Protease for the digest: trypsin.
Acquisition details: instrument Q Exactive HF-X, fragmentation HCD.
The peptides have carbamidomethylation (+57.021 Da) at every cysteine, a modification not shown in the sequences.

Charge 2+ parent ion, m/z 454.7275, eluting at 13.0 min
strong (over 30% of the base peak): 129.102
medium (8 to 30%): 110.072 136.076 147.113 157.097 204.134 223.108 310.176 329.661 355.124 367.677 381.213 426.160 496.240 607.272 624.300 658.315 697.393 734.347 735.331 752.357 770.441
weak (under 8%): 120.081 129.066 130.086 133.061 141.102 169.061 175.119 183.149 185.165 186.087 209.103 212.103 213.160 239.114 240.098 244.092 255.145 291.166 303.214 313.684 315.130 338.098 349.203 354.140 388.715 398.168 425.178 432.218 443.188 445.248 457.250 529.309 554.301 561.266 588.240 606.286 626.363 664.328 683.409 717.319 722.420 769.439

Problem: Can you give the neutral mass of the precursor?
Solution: The m/z less the proton mass (1.00728), all multiplied by 2, is 907.440 Da.

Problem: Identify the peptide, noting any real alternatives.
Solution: GVQQDAYK
Posterior probability: 0.99

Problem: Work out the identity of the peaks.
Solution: 129.10 a_2 | 735.33 y_6-NH3 | 752.36 y_6 | 367.68 y_6-H2O++ | 157.10 b_2 | 147.11 y_1 | 310.18 y_2 | 496.24 y_4 | 381.21 y_3 | 624.30 y_5 | 734.35 y_6-H2O | 136.08 imm Y | 607.27 y_5-NH3 | 130.09 y_1-NH3 | 443.19 internal-QQDA | 606.29 y_5-H2O | 315.13 internal-QDA | 244.09 internal-QD